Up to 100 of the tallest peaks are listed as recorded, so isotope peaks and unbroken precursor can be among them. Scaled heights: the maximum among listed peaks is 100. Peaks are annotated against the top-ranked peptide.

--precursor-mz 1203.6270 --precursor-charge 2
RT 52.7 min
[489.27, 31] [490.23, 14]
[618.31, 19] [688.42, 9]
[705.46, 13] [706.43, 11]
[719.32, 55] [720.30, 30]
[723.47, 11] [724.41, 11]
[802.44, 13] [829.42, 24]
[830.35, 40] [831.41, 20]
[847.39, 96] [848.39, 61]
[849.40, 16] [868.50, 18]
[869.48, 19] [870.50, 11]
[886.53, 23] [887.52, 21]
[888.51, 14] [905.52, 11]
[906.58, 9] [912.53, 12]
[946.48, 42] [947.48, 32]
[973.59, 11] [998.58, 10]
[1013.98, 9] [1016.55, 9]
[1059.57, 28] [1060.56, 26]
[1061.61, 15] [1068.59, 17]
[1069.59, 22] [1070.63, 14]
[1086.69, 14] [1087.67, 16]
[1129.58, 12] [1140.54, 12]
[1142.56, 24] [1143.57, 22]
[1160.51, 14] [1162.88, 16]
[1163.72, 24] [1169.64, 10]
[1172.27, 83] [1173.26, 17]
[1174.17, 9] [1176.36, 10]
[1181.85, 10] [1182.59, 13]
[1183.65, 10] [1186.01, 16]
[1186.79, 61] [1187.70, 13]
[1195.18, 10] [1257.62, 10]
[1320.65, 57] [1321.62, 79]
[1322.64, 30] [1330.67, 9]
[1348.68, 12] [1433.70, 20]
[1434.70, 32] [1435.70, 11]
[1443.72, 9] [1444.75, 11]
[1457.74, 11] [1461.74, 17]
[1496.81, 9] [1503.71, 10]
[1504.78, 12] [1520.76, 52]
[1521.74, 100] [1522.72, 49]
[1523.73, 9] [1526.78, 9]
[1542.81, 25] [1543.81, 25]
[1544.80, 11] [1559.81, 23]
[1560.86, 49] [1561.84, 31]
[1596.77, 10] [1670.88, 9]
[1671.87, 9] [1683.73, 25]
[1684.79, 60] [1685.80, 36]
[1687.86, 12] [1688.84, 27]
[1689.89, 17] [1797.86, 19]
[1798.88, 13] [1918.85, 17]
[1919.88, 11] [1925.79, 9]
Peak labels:
- 489.27: y4
- 618.31: y5
- 705.46: b7-H2O
- 719.32: y6
- 720.30: y6 iso1
- 723.47: b7
- 829.42: y7-H2O
- 830.35: y7-NH3
- 831.41: y7-NH3 iso1
- 847.39: y7
- 848.39: y7 iso1
- 868.50: b8-H2O
- 869.48: b8-NH3
- 870.50: b8-NH3 iso1
- 886.53: b8
- 946.48: y8
- 947.48: y8 iso1
- 973.59: b9
- 1059.57: y9
- 1068.59: b10-H2O
- 1069.59: b10-NH3
- 1070.63: b10-NH3 iso1
- 1086.69: b10
- 1182.59: b11-H2O
- 1320.65: y11
- 1330.67: b12-NH3
- 1433.70: y12
- 1443.72: b13-NH3
- 1503.71: y13-NH3
- 1504.78: y13-NH3 iso1
- 1520.76: y13
- 1542.81: b14-NH3
- 1543.81: b14-NH3 iso1
- 1559.81: b14
- 1670.88: b15-NH3
- 1671.87: b15-NH3 iso1
- 1683.73: y14
- 1687.86: b15
ID: GPLLTQLYSLNM(+15.99)LVQTEGQER (confidence 0.99)
Modified residues: oxidation on M12
Calculated monoisotopic mass: 2405.2261 Da
Explained intensity: 43%
Observed mass: 2405.239 Da
Order taken from the database: G1-L7, N11-M12, G18-R21

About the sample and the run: Conditions of this sample: run type: standard; material: synthetic tryptic peptide pool. Spectra from Orbitrap Fusion ETD, fragmentation method CID. Fragment tolerance: 0.5 m/z. No biological sample was used; the peptides were synthesised.